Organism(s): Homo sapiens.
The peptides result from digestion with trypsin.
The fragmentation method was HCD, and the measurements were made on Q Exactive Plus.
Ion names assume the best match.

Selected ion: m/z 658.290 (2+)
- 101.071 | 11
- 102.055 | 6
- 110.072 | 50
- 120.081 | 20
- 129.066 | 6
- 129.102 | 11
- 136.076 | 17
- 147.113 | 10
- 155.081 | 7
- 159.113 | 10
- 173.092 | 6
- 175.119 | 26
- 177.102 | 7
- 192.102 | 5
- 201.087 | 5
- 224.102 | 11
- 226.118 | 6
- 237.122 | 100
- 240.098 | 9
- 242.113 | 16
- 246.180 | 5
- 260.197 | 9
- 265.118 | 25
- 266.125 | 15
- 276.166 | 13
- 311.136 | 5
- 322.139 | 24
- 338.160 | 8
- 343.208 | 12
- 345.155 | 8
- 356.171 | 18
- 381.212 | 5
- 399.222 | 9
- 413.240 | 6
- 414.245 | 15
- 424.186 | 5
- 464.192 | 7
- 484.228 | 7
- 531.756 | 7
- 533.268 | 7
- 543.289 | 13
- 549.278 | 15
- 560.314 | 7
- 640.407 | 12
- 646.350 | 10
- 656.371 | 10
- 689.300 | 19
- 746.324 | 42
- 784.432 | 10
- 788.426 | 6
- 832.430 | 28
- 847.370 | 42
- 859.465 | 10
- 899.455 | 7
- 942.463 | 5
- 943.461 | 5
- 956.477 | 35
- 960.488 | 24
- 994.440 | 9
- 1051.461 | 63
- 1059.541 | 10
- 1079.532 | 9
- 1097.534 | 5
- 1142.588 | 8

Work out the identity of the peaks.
[(175.12, "y1"), (464.19, "y3"), (689.30, "y5"), (345.16, "y5²⁺"), (746.32, "y6"), (847.37, "y7"), (424.19, "y7²⁺"), (994.44, "y8"), (1051.46, "y9"), (265.12, "b2"), (322.14, "b3"), (237.12, "a2"), (155.08, "int(GP)"), (226.12, "int(PQ)"), (101.07, "immonium Q"), (102.06, "immonium E"), (120.08, "immonium F"), (136.08, "immonium Y")]

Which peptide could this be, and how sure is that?
TYGFTGPQC(+57.02)ER - 0.99

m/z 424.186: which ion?
The ion y7²⁺ accounts for m/z 424.186: the last 7 residues (TGPQCER), charge 2+.

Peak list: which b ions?
b2 and b3.